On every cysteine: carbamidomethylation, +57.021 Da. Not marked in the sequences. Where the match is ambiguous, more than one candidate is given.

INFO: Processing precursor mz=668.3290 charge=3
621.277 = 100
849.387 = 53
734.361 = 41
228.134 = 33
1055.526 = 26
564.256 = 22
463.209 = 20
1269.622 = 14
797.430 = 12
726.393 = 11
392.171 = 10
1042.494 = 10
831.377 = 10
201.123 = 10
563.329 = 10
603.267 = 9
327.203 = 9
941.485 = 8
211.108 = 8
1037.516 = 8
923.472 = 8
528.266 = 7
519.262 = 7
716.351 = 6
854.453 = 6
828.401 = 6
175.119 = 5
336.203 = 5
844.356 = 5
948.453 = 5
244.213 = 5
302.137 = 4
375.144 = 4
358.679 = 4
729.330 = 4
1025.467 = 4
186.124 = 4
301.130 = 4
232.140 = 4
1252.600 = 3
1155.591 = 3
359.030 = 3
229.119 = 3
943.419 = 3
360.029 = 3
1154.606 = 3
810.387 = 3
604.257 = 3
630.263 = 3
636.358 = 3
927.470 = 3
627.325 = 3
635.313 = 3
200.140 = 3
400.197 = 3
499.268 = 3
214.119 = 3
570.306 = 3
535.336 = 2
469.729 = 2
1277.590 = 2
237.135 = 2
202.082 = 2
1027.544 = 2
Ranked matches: {"VQVVHYAGSNVDLGTACGR": 0.99}
Modifications: only the fixed ones | Bond coverage: 16 of 18 | Source protein: 60S ribosomal protein L30, putative (EHI_065740, C4LZZ0) | Protein positions: 69-87
Peak identities: 175.12 y(1); 186.12 internal NV-CO; 200.14 a(2); 201.12 internal DL-CO; 202.08 internal SN; 211.11 b(2)-NH3; 214.12 internal NV; 228.13 b(2); 229.12 internal DL; 232.14 y(2); 237.14 internal VH; 301.13 internal HY; 302.14 y(6)-H2O++; 327.20 b(3); 336.20 internal VVH; 358.68 y(7)-H2O++; 375.14 y(3)-NH3; 392.17 y(3); 400.20 internal VHY; 463.21 y(4); 499.27 internal VVHY; 519.26 b(10)-H2O++; 528.27 b(10)++; 535.34 a(5); 563.33 b(5); 564.26 y(5); 603.27 y(6)-H2O; 604.26 y(6)-NH3; 621.28 y(6); 635.31 b(12)++; 716.35 y(7)-H2O; 726.39 b(6); 734.36 y(7); 797.43 b(7); 831.38 y(8)-H2O; 849.39 y(8); 854.45 b(8); 923.47 b(9)-H2O; 941.49 b(9); 948.45 y(9); 1037.52 b(10)-H2O; 1055.53 b(10); 1154.61 b(11); 1252.60 b(12)-NH3; 1269.62 b(12); 1277.59 y(13)

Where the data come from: Sample species: Entamoeba histolytica HM-1:IMSS. The sample: strain: HM-1:IMSS; material: trophozoites; genotype: HA-EhRacM overexpression; treatment: DSP crosslinking; medium: BIS medium; extract: anti-HA co-immunoprecipitation eluate. Digestion protease: trypsin. Spectra were acquired on Orbitrap Fusion Lumos.